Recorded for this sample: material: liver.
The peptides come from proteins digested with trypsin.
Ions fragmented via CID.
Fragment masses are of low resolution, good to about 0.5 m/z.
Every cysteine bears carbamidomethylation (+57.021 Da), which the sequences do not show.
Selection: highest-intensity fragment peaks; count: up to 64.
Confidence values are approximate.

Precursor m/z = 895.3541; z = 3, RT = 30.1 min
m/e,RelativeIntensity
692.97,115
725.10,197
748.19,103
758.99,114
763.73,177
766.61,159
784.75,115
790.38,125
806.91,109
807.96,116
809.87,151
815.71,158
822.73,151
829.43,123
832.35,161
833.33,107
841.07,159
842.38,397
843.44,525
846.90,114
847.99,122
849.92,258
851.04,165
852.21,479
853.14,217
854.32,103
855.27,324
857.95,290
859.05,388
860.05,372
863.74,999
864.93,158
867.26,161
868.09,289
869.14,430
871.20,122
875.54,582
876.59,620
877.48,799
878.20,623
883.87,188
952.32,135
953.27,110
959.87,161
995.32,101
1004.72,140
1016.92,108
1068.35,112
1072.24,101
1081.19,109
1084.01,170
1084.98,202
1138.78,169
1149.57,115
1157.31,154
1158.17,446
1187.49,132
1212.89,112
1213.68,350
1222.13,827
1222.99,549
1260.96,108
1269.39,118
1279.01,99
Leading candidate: IQEFCEQHYHCAEGSQEECDK
Estimated confidence: very strong
Molecular formula: C109H158N32O42S3 | Calculated mass: 2683.0374 Da | Backbone bonds with an ion: 6 of 20
Assignments: 790.38 b6-NH3 or y6-H2O, 806.91 y13^2, 857.95 b13-H2O^2 or y20^3, 875.54 y14^2, 952.32 y8, 1084.01 y17^2, 1222.13 y19^2, 1269.39 b20^2